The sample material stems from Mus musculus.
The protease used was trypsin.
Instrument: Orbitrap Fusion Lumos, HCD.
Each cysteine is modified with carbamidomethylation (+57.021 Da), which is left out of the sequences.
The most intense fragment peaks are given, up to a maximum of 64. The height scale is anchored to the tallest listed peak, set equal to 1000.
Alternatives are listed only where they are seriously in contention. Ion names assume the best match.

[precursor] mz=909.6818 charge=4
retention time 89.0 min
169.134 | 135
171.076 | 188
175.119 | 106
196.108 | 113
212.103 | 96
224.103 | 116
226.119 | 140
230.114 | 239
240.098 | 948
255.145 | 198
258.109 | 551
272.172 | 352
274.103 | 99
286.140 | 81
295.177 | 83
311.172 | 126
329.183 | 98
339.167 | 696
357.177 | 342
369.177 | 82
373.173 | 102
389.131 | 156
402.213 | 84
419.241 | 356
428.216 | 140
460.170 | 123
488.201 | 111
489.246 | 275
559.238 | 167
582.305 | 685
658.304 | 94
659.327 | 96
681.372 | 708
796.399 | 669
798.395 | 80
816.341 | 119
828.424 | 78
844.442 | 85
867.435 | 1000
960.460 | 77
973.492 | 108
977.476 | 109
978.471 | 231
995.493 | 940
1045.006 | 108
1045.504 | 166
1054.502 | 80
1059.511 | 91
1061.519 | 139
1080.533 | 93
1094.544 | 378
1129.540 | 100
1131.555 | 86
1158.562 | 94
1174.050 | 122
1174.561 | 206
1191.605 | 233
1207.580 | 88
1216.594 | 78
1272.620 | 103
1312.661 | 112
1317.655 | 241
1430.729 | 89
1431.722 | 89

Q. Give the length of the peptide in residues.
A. It has 34 residues.

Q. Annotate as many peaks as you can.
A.
  171.076 b2
  175.119 y1
  230.114 a3
  240.098 b3-H2O
  255.145 y2-NH3
  258.109 b3
  272.172 y2
  274.103 internal ADS
  286.140 internal VAD
  329.183 a4
  339.167 b4-H2O
  357.177 b4
  373.173 internal SVAD
  389.131 internal ADSD
  402.213 y3-NH3
  419.241 y3
  428.216 b5
  489.246 y8-H2O^2+
  582.305 y4
  659.327 y12-H3PO4^2+
  681.372 y5
  796.399 y6
  816.341 b9
  867.435 y7
  977.476 y8-H2O
  978.471 y8-NH3
  995.493 y8
  1054.502 b21^2+
  1317.655 y12-H3PO4

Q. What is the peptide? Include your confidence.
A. (+42.01)-AGSVADSDAVVKLDDGHLNNSLGS(+79.97)PVQADVYFPR [strong, 95%]

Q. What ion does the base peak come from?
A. That peak, m/z 867.435, is y7: the last 7 residues (ADVYFPR), charge 1+.